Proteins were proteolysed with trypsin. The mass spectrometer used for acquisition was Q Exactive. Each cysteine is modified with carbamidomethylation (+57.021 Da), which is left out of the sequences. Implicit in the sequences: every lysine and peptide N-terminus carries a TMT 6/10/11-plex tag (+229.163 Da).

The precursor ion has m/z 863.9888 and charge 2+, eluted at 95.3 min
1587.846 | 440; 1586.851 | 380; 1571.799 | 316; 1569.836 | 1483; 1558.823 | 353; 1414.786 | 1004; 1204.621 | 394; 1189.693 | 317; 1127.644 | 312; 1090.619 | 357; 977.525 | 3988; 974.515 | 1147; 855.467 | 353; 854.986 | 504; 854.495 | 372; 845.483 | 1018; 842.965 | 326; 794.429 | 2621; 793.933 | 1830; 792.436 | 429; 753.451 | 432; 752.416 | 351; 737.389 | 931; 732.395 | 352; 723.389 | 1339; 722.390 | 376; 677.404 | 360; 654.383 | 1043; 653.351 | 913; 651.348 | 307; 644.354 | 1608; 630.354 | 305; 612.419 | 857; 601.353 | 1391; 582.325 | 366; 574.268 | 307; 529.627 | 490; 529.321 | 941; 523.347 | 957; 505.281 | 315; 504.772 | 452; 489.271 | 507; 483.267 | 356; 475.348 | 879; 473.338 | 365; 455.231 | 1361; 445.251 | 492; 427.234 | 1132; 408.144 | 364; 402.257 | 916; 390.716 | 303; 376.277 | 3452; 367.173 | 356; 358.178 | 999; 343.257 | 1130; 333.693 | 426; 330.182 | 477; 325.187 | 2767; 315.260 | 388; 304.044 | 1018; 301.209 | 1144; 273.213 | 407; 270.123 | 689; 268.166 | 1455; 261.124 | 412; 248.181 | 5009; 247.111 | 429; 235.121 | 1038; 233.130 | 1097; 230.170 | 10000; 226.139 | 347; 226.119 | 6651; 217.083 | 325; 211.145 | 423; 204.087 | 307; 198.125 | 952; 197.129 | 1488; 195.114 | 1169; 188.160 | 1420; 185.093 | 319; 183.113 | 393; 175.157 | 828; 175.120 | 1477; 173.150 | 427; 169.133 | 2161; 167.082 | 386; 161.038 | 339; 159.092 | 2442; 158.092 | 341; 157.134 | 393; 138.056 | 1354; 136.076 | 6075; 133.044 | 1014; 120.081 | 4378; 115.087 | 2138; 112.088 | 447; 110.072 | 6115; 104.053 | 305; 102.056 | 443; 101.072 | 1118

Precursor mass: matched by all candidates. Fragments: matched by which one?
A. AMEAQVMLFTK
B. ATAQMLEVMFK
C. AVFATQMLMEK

The answer is ATAQMLEVMFK, option B.

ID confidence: 99%
Explained peaks: tag ion at 230.170 | F immonium at 120.081 | y1 at 376.277 | b4 at 601.353 | b7 at 974.515 | b1 at 301.209 | Q immonium at 101.072 | y3 at 654.383 | b6 at 845.483 | y2 at 523.347 | b2 at 402.257 | precursor-H2O²⁺ at 854.986 | E immonium at 102.056 | y4 at 753.451 | a1 at 273.213 | b9 at 1204.621 | precursor-NH3²⁺ at 855.467 | b5 at 732.395 | M immonium at 104.053